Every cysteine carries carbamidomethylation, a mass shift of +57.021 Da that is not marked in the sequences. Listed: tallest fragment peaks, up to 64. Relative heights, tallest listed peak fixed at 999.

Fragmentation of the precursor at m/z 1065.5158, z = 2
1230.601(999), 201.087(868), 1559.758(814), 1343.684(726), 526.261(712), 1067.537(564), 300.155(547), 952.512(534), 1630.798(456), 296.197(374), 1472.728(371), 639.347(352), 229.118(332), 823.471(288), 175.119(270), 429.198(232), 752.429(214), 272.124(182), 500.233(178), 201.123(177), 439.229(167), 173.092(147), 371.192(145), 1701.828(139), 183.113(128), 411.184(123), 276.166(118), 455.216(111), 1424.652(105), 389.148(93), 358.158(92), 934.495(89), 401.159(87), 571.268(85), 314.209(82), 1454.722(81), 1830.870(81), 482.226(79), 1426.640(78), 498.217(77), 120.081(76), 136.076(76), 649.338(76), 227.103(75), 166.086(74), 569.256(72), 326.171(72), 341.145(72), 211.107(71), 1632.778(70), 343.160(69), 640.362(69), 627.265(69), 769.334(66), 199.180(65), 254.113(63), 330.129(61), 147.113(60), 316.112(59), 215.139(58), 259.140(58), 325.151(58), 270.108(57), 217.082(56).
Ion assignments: 175.119 = y1 | 276.166 = y2 | 439.229 = y3 | 526.261 = y4 | 639.347 = y5 | 752.429 = y6 | 823.471 = y7 | 952.512 = y8 | 1067.537 = y9 | 1230.601 = y10 | 1343.684 = y11 | 1472.728 = y12 | 1559.758 = y13 | 1630.798 = y14 | 1701.828 = y15 | 1830.870 = y16 | 201.087 = b2 | 300.155 = b3 | 429.198 = b4 | 500.233 = b5 | 571.268 = b6 | 259.140 = y2-NH3 | 934.495 = y8-H2O | 1454.722 = y12-H2O | 411.184 = b4-H2O | 482.226 = b5-H2O | 769.334 = b8-H2O | 173.092 = a2 | 183.113 = internal-IS-H2O | 201.123 = internal-IS | 211.107 = internal-EV-H2O | 217.082 = internal-SE | 229.118 = internal-EV | 254.113 = internal-EAA-H2O | 272.124 = internal-EAA | 296.197 = internal-IIS-H2O | 314.209 = internal-IIS | 316.112 = internal-DEA | 358.158 = internal-EVE | 371.192 = internal-VEAA | 136.076 = imm Y
Potential peptides:
1) AEVEAASELYDEAIISYTR (confidence 0.99)
Mods: none
Elemental formula: C93H144N22O35
Calculated monoisotopic mass: 2129.0164 Da
Explained intensity: 87%
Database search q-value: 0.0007
Precursor neutral mass: 2129.017 Da
Order taken from the database: A1-E2

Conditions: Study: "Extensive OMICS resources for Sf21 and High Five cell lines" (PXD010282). Organisms in this study: Spodoptera frugiperda and Trichoplusia ni. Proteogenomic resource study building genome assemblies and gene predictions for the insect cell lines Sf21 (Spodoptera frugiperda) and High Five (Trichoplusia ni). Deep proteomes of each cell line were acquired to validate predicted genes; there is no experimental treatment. Conditions of this sample: strain: Sf21; material: cells; extract: tryptic peptides, high pH reversed-phase prefractionated; method: MaxQuant Andromeda peak list, HCD FTMS. Enzyme used for proteolysis: trypsin. Fragments with a clear isotope pattern were recalculated as singly charged ions.